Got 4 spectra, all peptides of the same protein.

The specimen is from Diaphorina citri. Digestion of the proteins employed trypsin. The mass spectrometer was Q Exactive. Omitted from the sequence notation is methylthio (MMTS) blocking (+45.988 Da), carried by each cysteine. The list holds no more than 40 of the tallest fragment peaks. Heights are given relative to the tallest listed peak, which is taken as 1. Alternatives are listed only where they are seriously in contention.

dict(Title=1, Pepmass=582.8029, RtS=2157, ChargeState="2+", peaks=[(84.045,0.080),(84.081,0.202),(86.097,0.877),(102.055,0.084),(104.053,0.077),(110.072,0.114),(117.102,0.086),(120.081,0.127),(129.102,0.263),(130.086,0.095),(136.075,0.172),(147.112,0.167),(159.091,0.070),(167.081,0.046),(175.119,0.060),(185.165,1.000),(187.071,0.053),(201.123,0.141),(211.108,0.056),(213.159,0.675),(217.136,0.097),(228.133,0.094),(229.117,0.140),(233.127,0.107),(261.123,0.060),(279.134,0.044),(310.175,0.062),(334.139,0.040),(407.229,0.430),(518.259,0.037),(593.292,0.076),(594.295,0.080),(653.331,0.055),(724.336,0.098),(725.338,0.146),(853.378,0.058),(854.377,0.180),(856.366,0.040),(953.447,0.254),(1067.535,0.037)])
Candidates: {"VLVEMGEPYK": "99%"}
What each peak is:
147.11	y1
310.18	y2
407.23	y3
593.29	y5
724.34	y6
853.38	y7
213.16	b2
129.10	y1-H2O
130.09	y1-NH3
518.26	y4-H2O
185.17	a2
187.07	internal-GE
201.12	internal-VE-CO
211.11	internal-VE-H2O
229.12	internal-VE
233.13	internal-PY-CO
261.12	internal-PY
84.05	imm(E-H2O)
84.08	imm(K-NH3)
86.10	imm(L/I)
102.06	imm(E)
104.05	imm(M)
136.08	imm(Y)

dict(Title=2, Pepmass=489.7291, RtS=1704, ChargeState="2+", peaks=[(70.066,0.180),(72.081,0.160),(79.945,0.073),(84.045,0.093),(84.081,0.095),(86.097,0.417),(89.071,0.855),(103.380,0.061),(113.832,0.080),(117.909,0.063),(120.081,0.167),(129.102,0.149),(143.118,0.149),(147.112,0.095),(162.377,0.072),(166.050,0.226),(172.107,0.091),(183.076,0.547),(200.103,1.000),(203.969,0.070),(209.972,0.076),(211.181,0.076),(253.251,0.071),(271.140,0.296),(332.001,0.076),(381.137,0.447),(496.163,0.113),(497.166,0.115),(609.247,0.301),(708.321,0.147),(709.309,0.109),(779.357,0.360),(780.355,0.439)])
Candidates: {"AQAVLDGCR": "99%"}
What each peak is:
381.14	y3
496.16	y4
609.25	y5
708.32	y6
779.36	y7
200.10	b2
271.14	b3
183.08	b2-NH3
172.11	a2
72.08	imm(V)
84.05	imm(Q-NH3)
86.10	imm(L/I)

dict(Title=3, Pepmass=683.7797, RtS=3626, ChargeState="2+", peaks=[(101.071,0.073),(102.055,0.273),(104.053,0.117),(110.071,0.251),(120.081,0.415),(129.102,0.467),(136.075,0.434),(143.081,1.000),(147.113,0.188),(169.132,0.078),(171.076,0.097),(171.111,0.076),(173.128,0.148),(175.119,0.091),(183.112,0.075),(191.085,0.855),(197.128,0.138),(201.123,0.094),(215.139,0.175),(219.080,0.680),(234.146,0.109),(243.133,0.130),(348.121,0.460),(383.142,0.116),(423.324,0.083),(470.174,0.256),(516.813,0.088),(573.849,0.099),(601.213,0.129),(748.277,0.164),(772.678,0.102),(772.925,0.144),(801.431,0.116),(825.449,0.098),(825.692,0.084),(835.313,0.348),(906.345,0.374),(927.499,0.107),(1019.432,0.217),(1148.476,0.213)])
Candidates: {"SMELASFMSCSK": "99%"}
What each peak is:
147.11	y1
234.15	y2
383.14	y3
470.17	y4
601.21	y5
748.28	y6
835.31	y7
906.35	y8
1019.43	y9
1148.48	y10
219.08	b2
348.12	b3
129.10	y1-H2O
191.09	a2
215.14	internal-EL-CO
243.13	internal-EL
102.06	imm(E)
104.05	imm(M)
120.08	imm(F)

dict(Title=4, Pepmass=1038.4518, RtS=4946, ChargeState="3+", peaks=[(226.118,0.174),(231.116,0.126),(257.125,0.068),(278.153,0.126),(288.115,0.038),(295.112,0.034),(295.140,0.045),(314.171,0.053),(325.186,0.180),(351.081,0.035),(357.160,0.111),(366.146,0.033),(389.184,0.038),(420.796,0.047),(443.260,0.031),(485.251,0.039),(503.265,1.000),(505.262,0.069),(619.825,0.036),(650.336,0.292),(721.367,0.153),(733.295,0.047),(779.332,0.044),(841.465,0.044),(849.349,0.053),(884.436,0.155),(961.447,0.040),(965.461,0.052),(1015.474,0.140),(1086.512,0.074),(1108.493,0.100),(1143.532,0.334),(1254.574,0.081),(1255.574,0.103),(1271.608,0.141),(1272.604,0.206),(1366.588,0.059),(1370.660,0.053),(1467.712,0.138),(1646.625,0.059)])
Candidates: {"MVADTFNSIEGMSCNPVQGAMYAFPQMK": "99%"}
What each peak is:
278.15	y2
503.27	y4
650.34	y5
721.37	y6
884.44	y7
1015.47	y8
1086.51	y9
1143.53	y10
1370.66	y12
1467.71	y13
231.12	b2
779.33	b7
1108.49	b10
1646.63	b15
389.18	y3-NH3
485.25	y4-H2O
1254.57	y11-NH3
849.35	b8-NH3
961.45	b9-H2O
226.12	internal-PQ
257.13	internal-QGA
295.11	internal-MY
325.19	internal-PVQ
351.08	internal-SCN
357.16	internal-PQM
366.15	internal-AMY
1255.57	y11-NH3 M+1

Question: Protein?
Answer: alanine transaminase (LOC103513332, A0A3Q0J6M8).

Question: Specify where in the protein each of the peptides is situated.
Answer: AQAVLDGCR (123-131), VLVEMGEPYK (306-315), SMELASFMSCSK (316-327), MVADTFNSIEGMSCNPVQGAMYAFPQMK (405-432).

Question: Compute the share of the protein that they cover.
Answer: The protein has 509 residues and they cover 59 of them (12%).